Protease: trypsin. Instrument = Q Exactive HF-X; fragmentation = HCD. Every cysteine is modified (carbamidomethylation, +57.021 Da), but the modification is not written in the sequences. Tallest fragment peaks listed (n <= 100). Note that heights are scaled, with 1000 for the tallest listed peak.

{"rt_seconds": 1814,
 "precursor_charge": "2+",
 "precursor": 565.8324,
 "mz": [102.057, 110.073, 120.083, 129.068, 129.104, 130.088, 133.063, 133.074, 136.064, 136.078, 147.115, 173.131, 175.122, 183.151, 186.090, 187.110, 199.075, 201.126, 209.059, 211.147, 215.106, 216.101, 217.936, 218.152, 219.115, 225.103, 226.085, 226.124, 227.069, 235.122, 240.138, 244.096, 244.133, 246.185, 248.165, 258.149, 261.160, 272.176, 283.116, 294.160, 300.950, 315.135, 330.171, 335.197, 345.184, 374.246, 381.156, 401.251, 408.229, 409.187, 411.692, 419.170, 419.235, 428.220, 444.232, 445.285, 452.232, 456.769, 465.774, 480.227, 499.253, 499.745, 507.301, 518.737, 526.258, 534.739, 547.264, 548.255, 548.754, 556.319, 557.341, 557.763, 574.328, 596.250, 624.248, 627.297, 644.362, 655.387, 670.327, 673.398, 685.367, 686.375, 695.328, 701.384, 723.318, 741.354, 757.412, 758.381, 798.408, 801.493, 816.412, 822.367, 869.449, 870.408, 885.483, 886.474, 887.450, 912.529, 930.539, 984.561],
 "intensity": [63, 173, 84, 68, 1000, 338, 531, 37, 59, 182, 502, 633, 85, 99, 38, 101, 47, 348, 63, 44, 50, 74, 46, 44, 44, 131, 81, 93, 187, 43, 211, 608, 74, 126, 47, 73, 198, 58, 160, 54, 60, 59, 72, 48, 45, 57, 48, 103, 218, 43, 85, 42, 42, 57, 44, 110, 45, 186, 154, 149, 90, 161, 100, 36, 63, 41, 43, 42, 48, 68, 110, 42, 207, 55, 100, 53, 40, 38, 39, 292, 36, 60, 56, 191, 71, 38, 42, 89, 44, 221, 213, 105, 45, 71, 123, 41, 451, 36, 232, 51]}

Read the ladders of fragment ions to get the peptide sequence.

Precursor m/z 565.8324, charge 2+, neutral mass 1129.650 Da.

In the y series, reading runs from the C-terminus and begins at water plus a proton (19.018):
y1 147.115: +128.097 = K
y2 246.185: +99.070 = V
y ion 374.246: +128.061 = possibly Q, or A + G
y ion 445.285: +71.039 = A
y ion 574.328: +129.043 = E
y ion 673.398: +99.070 = V
y ion 801.493: +128.095 = K
y ion 930.539: +129.046 = E
Subtract the last y ion from the whole peptide (MH+): 200.12 = possibly L/I + S, or T + V

b ions, from the N-terminus, starting at a proton (1.007):
b2 201.126: +200.119 = possibly L/I + S, or T + V
b3 330.171: +129.045 = E
b5 557.341: +227.170 = possibly K + V
b6 686.375: +129.034 = E
b ion 885.483: +199.108 = possibly A + Q
Delta mass, final b ion to full peptide (MH+ minus water): 227.16 = possibly K + V

So far the sequence reads <200.119>EKVEA<128.061>VK, with masses in place of the unread parts.

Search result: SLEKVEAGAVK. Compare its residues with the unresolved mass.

SL weighs 200.116, for the gap of 200.119.
GA weighs 128.059, for the gap of 128.061.
The whole peptide comes to 1129.634 Da, against 1129.650 measured.

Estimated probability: 99%
What each peak is: 102.057 immonium E, 129.104 y1-18, 130.088 y1-17, 147.115 y1, 173.131 a2, 201.126 b2, 246.185 y2, 330.171 b3, 374.246 y4, 401.251 y8^2+, 445.285 y5, 456.769 y9-18^2+, 465.774 y9^2+, 556.319 y6-18, 557.341 b5, 574.328 y6, 655.387 y7-18, 673.398 y7, 686.375 b6, 801.493 y8, 885.483 b9, 912.529 y9-18, 930.539 y9